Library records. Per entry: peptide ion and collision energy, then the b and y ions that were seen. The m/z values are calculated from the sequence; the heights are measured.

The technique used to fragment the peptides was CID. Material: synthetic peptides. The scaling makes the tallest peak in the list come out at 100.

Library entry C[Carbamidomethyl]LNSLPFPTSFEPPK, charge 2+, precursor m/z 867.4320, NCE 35
m/z: 244.166 ab: 1 assignment: y2
m/z: 274.122 ab: 1 assignment: b2
m/z: 341.218 ab: 3 assignment: y3
m/z: 388.165 ab: 3 assignment: b3
m/z: 403.208 ab: 1 assignment: y7++
m/z: 470.261 ab: 1 assignment: y4
m/z: 475.197 ab: 3 assignment: b4
m/z: 525.269 ab: 2 assignment: y9++
m/z: 573.795 ab: 1 assignment: y10++
m/z: 588.281 ab: 12 assignment: b5
m/z: 617.329 ab: 1 assignment: y5
m/z: 630.337 ab: 1 assignment: y11++
m/z: 685.334 ab: 1 assignment: b6
m/z: 704.361 ab: 1 assignment: y6
m/z: 730.875 ab: 1 assignment: y13++
m/z: 787.417 ab: 1 assignment: y14++
m/z: 805.409 ab: 1 assignment: y7
m/z: 832.402 ab: 3 assignment: b7
m/z: 902.462 ab: 7 assignment: y8
m/z: 929.455 ab: 1 assignment: b8
m/z: 1030.503 ab: 1 assignment: b9
m/z: 1049.530 ab: 1 assignment: y9
m/z: 1117.535 ab: 1 assignment: b10
m/z: 1146.583 ab: 100 assignment: y10
m/z: 1259.667 ab: 4 assignment: y11
m/z: 1264.603 ab: 1 assignment: b11
m/z: 1346.699 ab: 3 assignment: y12
m/z: 1393.646 ab: 5 assignment: b12
m/z: 1460.742 ab: 2 assignment: y13
m/z: 1490.698 ab: 1 assignment: b13
m/z: 1587.751 ab: 1 assignment: b14

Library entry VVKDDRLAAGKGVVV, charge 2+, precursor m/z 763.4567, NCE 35
m/z: 217.155 ab: 1 assignment: y2
m/z: 316.223 ab: 1 assignment: y3
m/z: 327.239 ab: 1 assignment: b3
m/z: 373.245 ab: 1 assignment: y4
m/z: 407.263 ab: 1 assignment: y9++
m/z: 442.266 ab: 9 assignment: b4
m/z: 449.261 ab: 1 assignment: b8++
m/z: 485.314 ab: 1 assignment: y10++
m/z: 501.340 ab: 2 assignment: y5
m/z: 513.291 ab: 1 assignment: b10++
m/z: 542.827 ab: 3 assignment: y11++
m/z: 557.293 ab: 8 assignment: b5
m/z: 558.361 ab: 5 assignment: y6
m/z: 577.338 ab: 21 assignment: b11++
m/z: 600.341 ab: 2 assignment: y12++
m/z: 605.849 ab: 25 assignment: b12++
m/z: 629.398 ab: 5 assignment: y7
m/z: 655.383 ab: 75 assignment: b13++
m/z: 664.388 ab: 14 assignment: y13++
m/z: 700.435 ab: 3 assignment: y8
m/z: 704.917 ab: 100 assignment: b14++
m/z: 713.394 ab: 3 assignment: b6
m/z: 713.922 ab: 14 assignment: y14++
m/z: 813.519 ab: 1 assignment: y9
m/z: 826.478 ab: 3 assignment: b7
m/z: 897.515 ab: 14 assignment: b8
m/z: 968.552 ab: 17 assignment: b9
m/z: 969.620 ab: 13 assignment: y10
m/z: 1025.574 ab: 7 assignment: b10
m/z: 1084.647 ab: 10 assignment: y11
m/z: 1153.669 ab: 8 assignment: b11
m/z: 1199.674 ab: 4 assignment: y12
m/z: 1210.690 ab: 5 assignment: b12
m/z: 1309.759 ab: 2 assignment: b13
m/z: 1327.769 ab: 1 assignment: y13

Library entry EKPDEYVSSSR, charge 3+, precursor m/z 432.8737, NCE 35
m/z: 175.095 ab: 37 assignment: y3++
m/z: 175.119 ab: 37 assignment: y1
m/z: 178.102 ab: 1 assignment: b3++
m/z: 218.611 ab: 100 assignment: y4++
m/z: 258.145 ab: 5 assignment: b2
m/z: 262.151 ab: 30 assignment: y2
m/z: 268.145 ab: 60 assignment: y5++
m/z: 300.137 ab: 9 assignment: b5++
m/z: 349.183 ab: 82 assignment: y3
m/z: 355.198 ab: 6 assignment: b3
m/z: 381.669 ab: 37 assignment: b6++
m/z: 414.198 ab: 17 assignment: y7++
m/z: 436.215 ab: 59 assignment: y4
m/z: 470.225 ab: 7 assignment: b4
m/z: 471.712 ab: 1 assignment: y8++
m/z: 474.719 ab: 20 assignment: b8++
m/z: 518.235 ab: 9 assignment: b9++
m/z: 520.238 ab: 23 assignment: y9++
m/z: 535.283 ab: 65 assignment: y5
m/z: 561.751 ab: 6 assignment: b10++
m/z: 599.267 ab: 17 assignment: b5
m/z: 698.347 ab: 7 assignment: y6
m/z: 762.330 ab: 40 assignment: b6
m/z: 861.399 ab: 14 assignment: b7

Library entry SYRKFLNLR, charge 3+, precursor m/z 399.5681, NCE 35
m/z: 175.119 ab: 43 assignment: y1
m/z: 204.106 ab: 1 assignment: b3++
m/z: 251.103 ab: 6 assignment: b2
m/z: 258.169 ab: 6 assignment: y4++
m/z: 268.153 ab: 8 assignment: b4++
m/z: 288.203 ab: 43 assignment: y2
m/z: 331.703 ab: 12 assignment: y5++
m/z: 341.687 ab: 77 assignment: b5++
m/z: 395.750 ab: 1 assignment: y6++
m/z: 402.246 ab: 17 assignment: y3
m/z: 407.204 ab: 9 assignment: b3
m/z: 455.251 ab: 4 assignment: b7++
m/z: 473.801 ab: 59 assignment: y7++
m/z: 511.793 ab: 7 assignment: b8++
m/z: 515.330 ab: 100 assignment: y4
m/z: 535.299 ab: 54 assignment: b4
m/z: 555.333 ab: 21 assignment: y8++
m/z: 662.398 ab: 18 assignment: y5
m/z: 682.367 ab: 13 assignment: b5
m/z: 790.493 ab: 1 assignment: y6
m/z: 795.451 ab: 2 assignment: b6
m/z: 1022.578 ab: 1 assignment: b8

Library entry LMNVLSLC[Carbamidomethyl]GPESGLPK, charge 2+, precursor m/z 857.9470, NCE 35
m/z: 244.166 ab: 7 assignment: y2
m/z: 245.132 ab: 2 assignment: b2
m/z: 357.250 ab: 3 assignment: y3
m/z: 359.175 ab: 8 assignment: b3
m/z: 392.714 ab: 1 assignment: y8++
m/z: 414.271 ab: 8 assignment: y4
m/z: 458.243 ab: 12 assignment: b4
m/z: 501.303 ab: 9 assignment: y5
m/z: 529.271 ab: 1 assignment: y10++
m/z: 571.327 ab: 18 assignment: b5
m/z: 629.329 ab: 2 assignment: y12++
m/z: 630.346 ab: 2 assignment: y6
m/z: 658.359 ab: 9 assignment: b6
m/z: 678.863 ab: 1 assignment: y13++
m/z: 727.398 ab: 29 assignment: y7
m/z: 735.885 ab: 4 assignment: y14++
m/z: 771.443 ab: 12 assignment: b7
m/z: 784.420 ab: 98 assignment: y8
m/z: 801.405 ab: 7 assignment: y15++
m/z: 931.474 ab: 21 assignment: b8
m/z: 944.451 ab: 100 assignment: y9
m/z: 988.495 ab: 7 assignment: b9
m/z: 1057.535 ab: 36 assignment: y10
m/z: 1085.548 ab: 1 assignment: b10
m/z: 1144.567 ab: 92 assignment: y11
m/z: 1214.591 ab: 5 assignment: b11
m/z: 1257.651 ab: 43 assignment: y12
m/z: 1301.623 ab: 4 assignment: b12
m/z: 1356.719 ab: 4 assignment: y13
m/z: 1358.644 ab: 3 assignment: b13
m/z: 1470.762 ab: 2 assignment: y14
m/z: 1471.728 ab: 37 assignment: b14
m/z: 1568.781 ab: 1 assignment: b15

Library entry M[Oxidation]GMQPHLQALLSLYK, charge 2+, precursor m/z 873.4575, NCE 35
m/z: 310.176 ab: 10 assignment: y2
m/z: 336.105 ab: 12 assignment: b3
m/z: 404.252 ab: 1 assignment: y7++
m/z: 406.183 ab: 1 assignment: b7++
m/z: 423.260 ab: 5 assignment: y3
m/z: 464.163 ab: 12 assignment: b4
m/z: 468.282 ab: 2 assignment: y8++
m/z: 470.212 ab: 4 assignment: b8++
m/z: 505.731 ab: 5 assignment: b9++
m/z: 510.292 ab: 15 assignment: y4
m/z: 561.216 ab: 4 assignment: b5
m/z: 562.273 ab: 9 assignment: b10++
m/z: 593.353 ab: 11 assignment: y10++
m/z: 618.815 ab: 4 assignment: b11++
m/z: 623.376 ab: 12 assignment: y5
m/z: 641.880 ab: 19 assignment: y11++
m/z: 662.331 ab: 10 assignment: b12++
m/z: 698.275 ab: 15 assignment: b6
m/z: 705.909 ab: 8 assignment: y12++
m/z: 718.873 ab: 4 assignment: b13++
m/z: 736.460 ab: 16 assignment: y6
m/z: 771.429 ab: 12 assignment: y13++
m/z: 799.940 ab: 10 assignment: y14++
m/z: 800.405 ab: 12 assignment: b14++
m/z: 807.497 ab: 18 assignment: y7
m/z: 811.359 ab: 18 assignment: b7
m/z: 935.556 ab: 19 assignment: y8
m/z: 939.418 ab: 10 assignment: b8
m/z: 1010.455 ab: 10 assignment: b9
m/z: 1048.640 ab: 15 assignment: y9
m/z: 1123.539 ab: 13 assignment: b10
m/z: 1185.699 ab: 12 assignment: y10
m/z: 1236.623 ab: 17 assignment: b11
m/z: 1282.752 ab: 100 assignment: y11
m/z: 1323.655 ab: 6 assignment: b12
m/z: 1410.810 ab: 8 assignment: y12
m/z: 1436.739 ab: 9 assignment: b13
m/z: 1541.851 ab: 2 assignment: y13
m/z: 1598.872 ab: 5 assignment: y14
m/z: 1599.802 ab: 8 assignment: b14

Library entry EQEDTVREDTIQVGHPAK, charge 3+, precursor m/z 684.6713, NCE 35
m/z: 218.150 ab: 3 assignment: y2
m/z: 255.145 ab: 10 assignment: y5++
m/z: 258.108 ab: 7 assignment: b2
m/z: 304.679 ab: 4 assignment: y6++
m/z: 315.203 ab: 51 assignment: y3
m/z: 368.709 ab: 27 assignment: y7++
m/z: 387.151 ab: 4 assignment: b3
m/z: 425.251 ab: 15 assignment: y8++
m/z: 452.262 ab: 15 assignment: y4
m/z: 475.775 ab: 31 assignment: y9++
m/z: 494.223 ab: 4 assignment: b8++
m/z: 502.178 ab: 9 assignment: b4
m/z: 509.283 ab: 100 assignment: y5
m/z: 533.288 ab: 9 assignment: y10++
m/z: 551.736 ab: 10 assignment: b9++
m/z: 602.260 ab: 8 assignment: b10++
m/z: 603.226 ab: 11 assignment: b5
m/z: 608.352 ab: 97 assignment: y6
m/z: 658.802 ab: 10 assignment: b11++
m/z: 675.860 ab: 78 assignment: y12++
m/z: 702.294 ab: 3 assignment: b6
m/z: 722.831 ab: 14 assignment: b12++
m/z: 725.394 ab: 19 assignment: y13++
m/z: 736.410 ab: 89 assignment: y7
m/z: 772.365 ab: 10 assignment: b13++
m/z: 775.918 ab: 47 assignment: y14++
m/z: 800.876 ab: 5 assignment: b14++
m/z: 833.431 ab: 43 assignment: y15++
m/z: 849.494 ab: 13 assignment: y8
m/z: 858.395 ab: 6 assignment: b7
m/z: 869.406 ab: 29 assignment: b15++
m/z: 897.953 ab: 89 assignment: y16++
m/z: 917.932 ab: 8 assignment: b16++
m/z: 950.542 ab: 10 assignment: y9
m/z: 953.451 ab: 34 assignment: b17++
m/z: 987.438 ab: 1 assignment: b8
m/z: 1065.569 ab: 3 assignment: y10
m/z: 1102.465 ab: 5 assignment: b9
m/z: 1194.611 ab: 2 assignment: y11
m/z: 1203.512 ab: 5 assignment: b10
m/z: 1316.596 ab: 5 assignment: b11
m/z: 1444.655 ab: 2 assignment: b12
m/z: 1543.724 ab: 1 assignment: b13